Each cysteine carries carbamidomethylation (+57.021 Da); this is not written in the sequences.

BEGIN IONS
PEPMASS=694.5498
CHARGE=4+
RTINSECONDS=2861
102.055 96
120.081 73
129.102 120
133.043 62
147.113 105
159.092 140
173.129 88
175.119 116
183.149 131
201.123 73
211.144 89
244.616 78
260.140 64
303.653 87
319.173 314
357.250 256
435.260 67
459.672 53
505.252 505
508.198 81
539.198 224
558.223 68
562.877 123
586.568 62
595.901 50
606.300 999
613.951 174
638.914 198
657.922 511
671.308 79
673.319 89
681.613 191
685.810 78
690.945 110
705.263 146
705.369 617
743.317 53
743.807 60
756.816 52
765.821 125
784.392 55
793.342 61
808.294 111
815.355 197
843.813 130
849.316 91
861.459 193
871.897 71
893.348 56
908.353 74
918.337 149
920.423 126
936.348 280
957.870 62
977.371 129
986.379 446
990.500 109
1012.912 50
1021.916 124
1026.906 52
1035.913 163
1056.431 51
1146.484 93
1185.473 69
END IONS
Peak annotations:
| m/z | ion |
|---|---|
| 606.300 | y5 |
| 705.369 | y6 |
| 505.252 | y4 |
| 986.379 | b19(2+) |
| 319.173 | y3 |
| 936.348 | b9 |
| 815.355 | y15(2+) |
| 861.459 | y8 |
| 1035.913 | b20(2+) |
| 918.337 | b9-18 |
| 705.263 | b6 |
| 159.092 | W immonium |
| 183.149 | PL-28 internal |
| 843.813 | b16(2+) |
| 977.371 | b19-18(2+) |
| 920.423 | y17(2+) |
| 765.821 | y14(2+) |
| 175.119 | y1 |
| 808.294 | b15(2+) |
| 990.500 | y9 |
| 102.055 | E immonium |
| 1146.484 | b11 |
| 849.316 | b8 |
| 211.144 | PL internal |
| 173.129 | VT-28 internal |
| 303.653 | y5(2+) |
| 508.198 | b10-18(2+) |
| 685.810 | y13(2+) |
| 244.616 | y4-17(2+) |
| 908.353 | a9 |
| 201.123 | VT internal |
| 871.897 | y16(2+) |
| 133.043 | C(cam) immonium |
| 957.870 | b18(2+) |
| 893.348 | b17(2+) |
| 459.672 | b9-18(2+) |
| 756.816 | y14-18(2+) |
| 1026.906 | b20-18(2+) |
Assignment: DTCRGDSGSPLVCGDAVEGVVTWGSR plus a calcium ion in place of two protons (+37.947 Da), site not determined (90%)
Taxon: Mus musculus
Measured neutral mass: 2774.170 Da

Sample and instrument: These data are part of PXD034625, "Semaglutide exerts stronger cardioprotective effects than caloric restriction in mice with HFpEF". Material from Mus musculus was analysed. Conditions of this sample: material: blood plasma. The protease used was trypsin. Which fragmentation method? HCD.